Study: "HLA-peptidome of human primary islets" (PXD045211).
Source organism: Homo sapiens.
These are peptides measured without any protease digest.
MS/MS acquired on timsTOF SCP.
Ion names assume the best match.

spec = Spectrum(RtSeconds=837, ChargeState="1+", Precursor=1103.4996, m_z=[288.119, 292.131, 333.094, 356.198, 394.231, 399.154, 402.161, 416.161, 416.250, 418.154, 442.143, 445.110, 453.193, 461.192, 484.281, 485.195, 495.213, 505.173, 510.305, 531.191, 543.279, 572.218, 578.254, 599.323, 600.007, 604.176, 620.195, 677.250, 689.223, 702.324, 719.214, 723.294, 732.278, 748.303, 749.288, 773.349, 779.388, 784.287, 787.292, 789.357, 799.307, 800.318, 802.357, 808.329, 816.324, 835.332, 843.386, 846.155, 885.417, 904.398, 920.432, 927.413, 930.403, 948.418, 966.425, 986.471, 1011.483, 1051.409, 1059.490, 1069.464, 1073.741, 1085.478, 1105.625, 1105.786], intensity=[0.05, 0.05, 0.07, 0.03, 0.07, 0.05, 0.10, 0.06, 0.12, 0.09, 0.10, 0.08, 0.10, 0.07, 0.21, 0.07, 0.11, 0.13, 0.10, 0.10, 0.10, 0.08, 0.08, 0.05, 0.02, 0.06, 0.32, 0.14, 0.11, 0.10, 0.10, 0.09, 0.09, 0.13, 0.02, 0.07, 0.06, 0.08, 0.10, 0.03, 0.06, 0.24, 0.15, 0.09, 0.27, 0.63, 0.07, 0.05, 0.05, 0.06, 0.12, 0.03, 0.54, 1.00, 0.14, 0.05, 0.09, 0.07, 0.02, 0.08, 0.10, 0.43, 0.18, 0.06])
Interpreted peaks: b3 (288.119), y3 (356.198), b4 (402.161), y4 (484.281), b5 (505.173), y5 (599.323), b6 (620.195), y6 (702.324), b7 (748.303), b8 (835.332), y8-H2O (927.413), b9-H2O (930.403), b9 (948.418), prec-H2O (1085.478)
Proposed peptide: SAENCDKSLH (99%)
Mods: none; Error: +19.0 ppm; Bonds covered: 7 of 9; Protein's organism: Homo sapiens; Precursor neutral mass: 1102.492 Da; Order taken from the database: S1-E3